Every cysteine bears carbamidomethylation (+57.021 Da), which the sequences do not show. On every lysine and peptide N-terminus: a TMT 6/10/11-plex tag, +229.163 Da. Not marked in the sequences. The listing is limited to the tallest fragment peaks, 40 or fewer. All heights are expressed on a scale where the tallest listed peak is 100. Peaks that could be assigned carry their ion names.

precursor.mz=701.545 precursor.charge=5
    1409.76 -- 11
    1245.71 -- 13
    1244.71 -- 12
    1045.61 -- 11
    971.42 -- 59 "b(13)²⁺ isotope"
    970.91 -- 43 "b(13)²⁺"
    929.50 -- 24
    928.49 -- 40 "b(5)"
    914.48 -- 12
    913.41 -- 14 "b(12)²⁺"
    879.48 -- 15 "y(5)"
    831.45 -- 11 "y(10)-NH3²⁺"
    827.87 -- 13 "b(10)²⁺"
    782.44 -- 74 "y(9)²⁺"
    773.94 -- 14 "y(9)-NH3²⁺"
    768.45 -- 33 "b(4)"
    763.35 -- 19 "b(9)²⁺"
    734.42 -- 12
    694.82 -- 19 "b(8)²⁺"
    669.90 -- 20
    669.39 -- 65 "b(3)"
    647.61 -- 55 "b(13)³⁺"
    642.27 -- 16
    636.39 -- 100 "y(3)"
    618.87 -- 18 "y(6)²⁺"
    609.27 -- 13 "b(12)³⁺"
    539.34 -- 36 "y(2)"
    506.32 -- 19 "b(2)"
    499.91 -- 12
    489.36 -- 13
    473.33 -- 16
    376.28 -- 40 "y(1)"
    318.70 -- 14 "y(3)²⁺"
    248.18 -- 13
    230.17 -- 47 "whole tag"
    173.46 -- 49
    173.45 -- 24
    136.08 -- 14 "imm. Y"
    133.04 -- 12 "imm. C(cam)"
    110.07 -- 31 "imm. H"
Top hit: YLYVCHYCHEGNDPETKNEPYK
Match confidence: near certain, 99%
Elemental formula: C148[13C]12H234N35[15N]3O46S2
Theoretical neutral mass: 3502.6894 Da
Explained intensity: 76%
Cleavages seen: 14 of 21
Protein's organism: Homo sapiens
Precursor neutral mass: 3502.689 Da
Residues whose order the peaks leave open: Y1-L2, H6-C8, G11-N12, P14-T16, N18-E19

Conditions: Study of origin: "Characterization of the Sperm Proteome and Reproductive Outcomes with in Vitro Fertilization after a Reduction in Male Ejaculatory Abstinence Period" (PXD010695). Sample origin: Homo sapiens. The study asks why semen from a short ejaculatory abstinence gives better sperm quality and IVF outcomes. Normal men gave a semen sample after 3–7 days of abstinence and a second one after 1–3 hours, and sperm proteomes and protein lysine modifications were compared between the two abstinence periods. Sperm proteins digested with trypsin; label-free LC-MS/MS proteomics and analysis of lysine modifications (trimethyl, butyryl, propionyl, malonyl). Conditions of this sample: material: sperm from semen; clinical group: normal. Digestion was done with trypsin. The peptide ions were fragmented by HCD; the mass spectrometer was Orbitrap Fusion.